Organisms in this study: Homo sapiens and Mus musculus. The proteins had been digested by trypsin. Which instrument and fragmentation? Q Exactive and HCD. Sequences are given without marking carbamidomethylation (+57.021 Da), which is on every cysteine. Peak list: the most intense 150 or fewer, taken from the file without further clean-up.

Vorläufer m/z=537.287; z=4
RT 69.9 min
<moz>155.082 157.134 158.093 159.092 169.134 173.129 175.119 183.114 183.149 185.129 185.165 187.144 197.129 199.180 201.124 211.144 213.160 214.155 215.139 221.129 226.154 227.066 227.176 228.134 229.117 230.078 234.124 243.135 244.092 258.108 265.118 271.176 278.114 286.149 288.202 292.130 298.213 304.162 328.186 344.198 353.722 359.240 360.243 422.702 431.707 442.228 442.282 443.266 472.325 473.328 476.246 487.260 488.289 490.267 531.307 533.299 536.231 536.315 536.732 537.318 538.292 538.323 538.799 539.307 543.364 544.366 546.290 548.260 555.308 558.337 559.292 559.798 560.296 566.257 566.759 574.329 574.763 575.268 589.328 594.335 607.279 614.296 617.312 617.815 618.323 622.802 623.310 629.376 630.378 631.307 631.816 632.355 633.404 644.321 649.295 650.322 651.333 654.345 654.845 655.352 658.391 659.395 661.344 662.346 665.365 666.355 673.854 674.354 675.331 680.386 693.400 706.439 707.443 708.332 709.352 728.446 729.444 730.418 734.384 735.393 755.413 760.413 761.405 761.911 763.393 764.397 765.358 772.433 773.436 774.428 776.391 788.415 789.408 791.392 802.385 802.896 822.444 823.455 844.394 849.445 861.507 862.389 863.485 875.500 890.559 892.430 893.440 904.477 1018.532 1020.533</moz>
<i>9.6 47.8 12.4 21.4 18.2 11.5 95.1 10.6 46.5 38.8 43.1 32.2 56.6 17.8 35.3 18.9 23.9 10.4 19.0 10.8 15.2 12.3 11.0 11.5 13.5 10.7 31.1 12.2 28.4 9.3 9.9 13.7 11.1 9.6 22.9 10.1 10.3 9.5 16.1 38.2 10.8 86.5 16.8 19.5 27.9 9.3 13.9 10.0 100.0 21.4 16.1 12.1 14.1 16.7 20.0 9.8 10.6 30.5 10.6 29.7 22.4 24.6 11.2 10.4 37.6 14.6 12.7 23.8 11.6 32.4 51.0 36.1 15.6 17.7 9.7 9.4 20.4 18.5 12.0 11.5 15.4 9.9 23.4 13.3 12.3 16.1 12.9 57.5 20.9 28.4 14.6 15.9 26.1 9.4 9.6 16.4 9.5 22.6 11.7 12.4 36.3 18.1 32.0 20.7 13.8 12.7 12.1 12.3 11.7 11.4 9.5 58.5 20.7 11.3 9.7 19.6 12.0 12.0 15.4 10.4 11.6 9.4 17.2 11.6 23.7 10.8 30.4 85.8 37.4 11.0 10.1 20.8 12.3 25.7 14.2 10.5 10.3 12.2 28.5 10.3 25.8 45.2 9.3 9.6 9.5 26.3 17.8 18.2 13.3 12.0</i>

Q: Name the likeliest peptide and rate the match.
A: {"DQNKYKDAANLLNDALAIR": "99%"}

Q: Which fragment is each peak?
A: y1 175.119, y2 288.202, y3 359.240, y4 472.325, y5 543.364, y6 658.391, y7 772.433, y8++ 443.266, b2 244.092, b5 649.295, b7 892.430, b10++ 574.763, b11++ 631.307, b14++ 802.385, y1-NH3 158.093, y2-NH3 271.176, y7-NH3 755.413, y15-NH3++ 822.444, b2-NH3 227.066, b10-NH3++ 566.257, b11-NH3++ 622.802, DAA internal 258.108, LAI internal 298.213, y3 isotope 360.243, y4 isotope 473.328, y5 isotope 544.366, b10-NH3++ isotope 566.759, b10++ isotope 575.268, b11-NH3++ isotope 623.310, y6 isotope 659.395, y7 isotope 773.436, b7 isotope 893.440

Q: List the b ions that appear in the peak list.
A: b2, b5, b7, b10, b11 and b14.

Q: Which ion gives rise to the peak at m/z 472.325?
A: At m/z 472.325 the ion is y4, which denotes the last 4 residues (LAIR), charge 1+.

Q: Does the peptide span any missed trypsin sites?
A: The count is 2, after K4 and K6.

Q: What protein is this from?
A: Kinesin light chain 1 (KLC1, Q07866, Homo sapiens), residues 267 to 285; number of other genes with the same peptide: 1.